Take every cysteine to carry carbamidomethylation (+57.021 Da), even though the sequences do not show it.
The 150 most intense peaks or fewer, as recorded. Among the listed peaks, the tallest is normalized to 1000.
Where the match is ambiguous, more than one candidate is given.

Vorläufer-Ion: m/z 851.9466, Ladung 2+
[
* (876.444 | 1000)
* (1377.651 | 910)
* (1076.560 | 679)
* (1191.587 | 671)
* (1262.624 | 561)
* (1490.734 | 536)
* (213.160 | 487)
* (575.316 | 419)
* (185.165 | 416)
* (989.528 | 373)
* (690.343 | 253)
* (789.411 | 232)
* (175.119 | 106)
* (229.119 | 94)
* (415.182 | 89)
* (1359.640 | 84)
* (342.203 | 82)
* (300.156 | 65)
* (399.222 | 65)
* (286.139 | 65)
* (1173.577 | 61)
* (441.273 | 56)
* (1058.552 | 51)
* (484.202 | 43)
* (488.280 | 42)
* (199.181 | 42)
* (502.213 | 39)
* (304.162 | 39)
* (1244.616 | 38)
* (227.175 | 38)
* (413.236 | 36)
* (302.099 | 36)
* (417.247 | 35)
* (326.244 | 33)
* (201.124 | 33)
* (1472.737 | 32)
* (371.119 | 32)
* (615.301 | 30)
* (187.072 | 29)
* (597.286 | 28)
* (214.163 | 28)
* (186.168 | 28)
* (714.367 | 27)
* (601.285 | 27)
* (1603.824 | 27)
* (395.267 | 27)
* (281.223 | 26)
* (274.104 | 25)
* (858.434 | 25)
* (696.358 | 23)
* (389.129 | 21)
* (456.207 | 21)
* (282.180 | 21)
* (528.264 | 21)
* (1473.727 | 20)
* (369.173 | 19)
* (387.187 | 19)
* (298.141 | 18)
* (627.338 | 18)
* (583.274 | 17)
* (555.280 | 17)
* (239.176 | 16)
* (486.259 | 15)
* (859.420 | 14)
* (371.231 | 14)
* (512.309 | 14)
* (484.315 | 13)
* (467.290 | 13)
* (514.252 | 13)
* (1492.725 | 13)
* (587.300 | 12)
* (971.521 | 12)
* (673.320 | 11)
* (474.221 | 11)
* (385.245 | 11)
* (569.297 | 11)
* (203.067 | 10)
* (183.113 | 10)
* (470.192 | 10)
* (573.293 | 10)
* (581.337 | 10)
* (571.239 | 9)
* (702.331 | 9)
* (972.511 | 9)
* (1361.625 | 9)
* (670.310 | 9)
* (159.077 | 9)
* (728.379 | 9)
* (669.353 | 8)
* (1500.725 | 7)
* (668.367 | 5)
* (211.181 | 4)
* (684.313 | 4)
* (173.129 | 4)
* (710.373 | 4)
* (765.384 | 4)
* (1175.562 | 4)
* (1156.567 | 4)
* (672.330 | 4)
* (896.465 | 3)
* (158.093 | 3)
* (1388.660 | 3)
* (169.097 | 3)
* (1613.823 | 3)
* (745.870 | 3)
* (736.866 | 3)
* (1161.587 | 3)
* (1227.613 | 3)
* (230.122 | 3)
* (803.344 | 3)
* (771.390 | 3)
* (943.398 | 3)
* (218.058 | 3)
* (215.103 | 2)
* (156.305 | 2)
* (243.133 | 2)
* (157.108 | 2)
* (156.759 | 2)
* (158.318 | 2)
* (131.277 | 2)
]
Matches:
  VLLDADSLSVDSALER [very strong]
PTMs: none; Monoisotopic mass: 1701.8785 Da; Share of listed intensity explained: 90%; Backbone bonds with an ion: 15 of 15; Species: Trichoplusia ni; Precursor neutral mass: 1701.879 Da; Residues whose order the peaks leave open: none
Peak identities: 157.108 -> y(1)-H2O | 158.093 -> y(1)-NH3 | 159.077 -> internal-SA | 173.129 -> internal-SL-CO | 175.119 -> y(1) | 183.113 -> internal-SL-H2O | 185.165 -> a(2) | 186.168 -> a(2) M+1 | 187.072 -> internal-DA | 199.181 -> internal-LL-CO | 201.124 -> internal-SL | 203.067 -> internal-DS | 213.160 -> b(2) | 214.163 -> b(2) M+1 | 215.103 -> internal-VD | 227.175 -> internal-LL | 229.119 -> internal-LD | 230.122 -> internal-LD M+1 | 243.133 -> internal-LE | 274.104 -> internal-ADS | 300.156 -> internal-LDA | 302.099 -> internal-DAD | 304.162 -> y(2) | 326.244 -> b(3) | 342.203 -> internal-LLD | 387.187 -> internal-ADSL | 389.129 -> internal-DADS | 415.182 -> internal-LDAD | 417.247 -> y(3) | 441.273 -> b(4) | 484.315 -> a(5) | 486.259 -> y(9)-H2O^2 | 488.280 -> y(4) | 512.309 -> b(5) | 575.316 -> y(5) | 627.338 -> b(6) | 672.330 -> y(6)-H2O | 673.320 -> y(6)-NH3 | 690.343 -> y(6) | 696.358 -> b(7)-H2O | 714.367 -> b(7) | 736.866 -> y(14)-H2O^2 | 745.870 -> y(14)^2 | 789.411 -> y(7) | 858.434 -> y(8)-H2O | 859.420 -> y(8)-NH3 | 876.444 -> y(8) | 971.521 -> y(9)-H2O | 989.528 -> y(9) | 1058.552 -> y(10)-H2O | 1076.560 -> y(10) | 1173.577 -> y(11)-H2O | 1191.587 -> y(11) | 1244.616 -> y(12)-H2O | 1262.624 -> y(12) | 1359.640 -> y(13)-H2O | 1377.651 -> y(13) | 1472.737 -> y(14)-H2O | 1490.734 -> y(14) | 1603.824 -> y(15)

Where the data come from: Organisms in this study: Spodoptera frugiperda and Trichoplusia ni. Sample conditions: strain: High Five; material: cells; extract: tryptic peptides, high pH reversed-phase prefractionated; method: MaxQuant Andromeda peak list, HCD FTMS. Proteins were digested with trypsin. Peaks come from MaxQuant's processed lists, in which most multiply charged fragments are given as 1+.